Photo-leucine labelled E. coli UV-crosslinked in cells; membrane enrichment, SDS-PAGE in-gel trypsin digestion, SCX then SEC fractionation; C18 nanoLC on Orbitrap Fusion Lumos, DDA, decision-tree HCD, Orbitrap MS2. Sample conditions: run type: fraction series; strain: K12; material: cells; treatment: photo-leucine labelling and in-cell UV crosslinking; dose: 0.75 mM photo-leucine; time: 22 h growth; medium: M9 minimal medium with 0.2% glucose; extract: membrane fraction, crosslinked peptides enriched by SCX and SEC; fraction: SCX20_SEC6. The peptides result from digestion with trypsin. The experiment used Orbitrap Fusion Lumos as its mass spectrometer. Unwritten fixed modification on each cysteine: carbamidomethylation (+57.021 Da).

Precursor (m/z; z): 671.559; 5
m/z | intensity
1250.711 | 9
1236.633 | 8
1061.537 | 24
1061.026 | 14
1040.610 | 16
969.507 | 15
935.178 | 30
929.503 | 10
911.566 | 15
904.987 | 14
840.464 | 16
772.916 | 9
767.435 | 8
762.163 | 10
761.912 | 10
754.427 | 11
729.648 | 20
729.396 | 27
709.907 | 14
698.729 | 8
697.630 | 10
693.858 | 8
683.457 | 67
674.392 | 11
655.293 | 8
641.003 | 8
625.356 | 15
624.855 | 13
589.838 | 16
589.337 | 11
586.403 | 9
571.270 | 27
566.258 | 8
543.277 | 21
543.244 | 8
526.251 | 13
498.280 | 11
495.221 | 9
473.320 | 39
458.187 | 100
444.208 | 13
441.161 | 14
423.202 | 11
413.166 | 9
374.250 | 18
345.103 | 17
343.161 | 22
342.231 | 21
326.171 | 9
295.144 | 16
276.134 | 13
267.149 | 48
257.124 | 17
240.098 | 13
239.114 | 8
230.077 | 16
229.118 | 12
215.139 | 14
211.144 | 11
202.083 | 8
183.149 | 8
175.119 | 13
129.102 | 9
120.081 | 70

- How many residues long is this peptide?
  Number of residues: 29.

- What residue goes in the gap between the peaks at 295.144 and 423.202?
  Measured gap 128.058 versus residue mass 128.059: a match to glutamine (Q).

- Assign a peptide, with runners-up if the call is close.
  FFQQPALRDVTIEEFNAVAHELDPIVAKR, probability 0.99

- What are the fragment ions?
  175.12  y1+
374.25  y3+
473.32  y4+
586.40  y5+
683.46  y6+
342.23  y6++
911.57  y8+
1040.61  y9+
589.34  y10++
624.86  y11++
674.39  y12++
709.91  y13++
840.46  y15++
904.99  y16++
969.51  y17++
935.18  y25+++
295.14  b2+
423.20  b3+
543.28  b9-H2O++
267.15  a2+
183.15  internal-PI-CO
211.14  internal-PI
215.14  internal-TI
229.12  internal-LD
257.12  internal-QQ
276.13  internal-FQ
326.17  internal-LDP
495.22  internal-HELD
120.08  immonium F
589.84  y10++ 13C
625.36  y11++ 13C

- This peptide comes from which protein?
  Galactokinase (galK, P0A6T4), residues 236 to 264.